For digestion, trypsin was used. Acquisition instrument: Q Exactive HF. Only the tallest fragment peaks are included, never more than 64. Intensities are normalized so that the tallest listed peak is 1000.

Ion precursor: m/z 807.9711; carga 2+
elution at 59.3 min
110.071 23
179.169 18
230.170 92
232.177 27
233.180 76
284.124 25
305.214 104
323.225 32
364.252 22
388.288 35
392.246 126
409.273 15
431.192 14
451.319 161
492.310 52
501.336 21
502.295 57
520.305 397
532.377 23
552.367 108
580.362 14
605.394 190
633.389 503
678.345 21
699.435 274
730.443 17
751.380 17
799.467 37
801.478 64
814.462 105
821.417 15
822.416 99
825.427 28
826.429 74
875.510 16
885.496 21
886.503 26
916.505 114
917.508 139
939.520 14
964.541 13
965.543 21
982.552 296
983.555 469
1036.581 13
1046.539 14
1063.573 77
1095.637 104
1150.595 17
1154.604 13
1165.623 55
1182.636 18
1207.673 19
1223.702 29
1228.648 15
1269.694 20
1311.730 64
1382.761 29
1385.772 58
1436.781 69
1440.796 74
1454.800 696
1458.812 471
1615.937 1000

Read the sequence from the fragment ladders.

Charge 2+ and m/z 807.9711 put the neutral mass of the precursor at 1613.928 Da.

y ions in order from the C-terminus, measured from water plus a proton (19.018):
y1 451.319: +432.301 = K(+304.21)
y2 552.367: +101.048 = T
y3 699.435: +147.068 = F
y4 814.462: +115.027 = D
y5 885.496: +71.034 = A
y6 982.552: +97.056 = P
y7 1095.637: +113.085 = L/I
y8 1223.702: +128.065 = Q
Beyond the last y ion, up to the whole peptide (MH+): 391.23 = S with the terminal +304.21

The b-ion series, read from the N-terminus, with a start of 1.007 (one proton):
b1 392.246: +391.239 = S with the terminal +304.21
b2 520.305: +128.059 = Q
b3 633.389: +113.084 = L/I
b4 730.443: +97.054 = P
b5 801.478: +71.035 = A
b6 916.505: +115.027 = D
b7 1063.573: +147.068 = F
Last b -> MH+ - H2O (whole peptide): 533.35 = possibly K(+304.21) + T (order not shown)

It matches [TMTpro]-SQLPADFTK[TMTpro], which is 1613.927 Da by calculation. The mass differences alone cannot distinguish L from I.

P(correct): 99%
Peak annotations:
| m/z | ion |
|---|---|
| 633.389 | b3 |
| 520.305 | b2 |
| 982.552 | y6 |
| 699.435 | y3 |
| 605.394 | a3 |
| 451.319 | y1 |
| 392.246 | b1 |
| 916.505 | b6 |
| 552.367 | y2 |
| 814.462 | y4 |
| 305.214 | cleaved tag |
| 1095.637 | y7 |
| 1063.573 | b7 |
| 801.478 | b5 |
| 502.295 | b2-18 |
| 492.310 | a2 |
| 1223.702 | y8 |
| 284.124 | int. PAD |
| 364.252 | a1 |
| 885.496 | y5 |
| 730.443 | b4 |
| 1046.539 | b7-17 |
| 431.192 | int. PADF |
| 964.541 | y6-18 |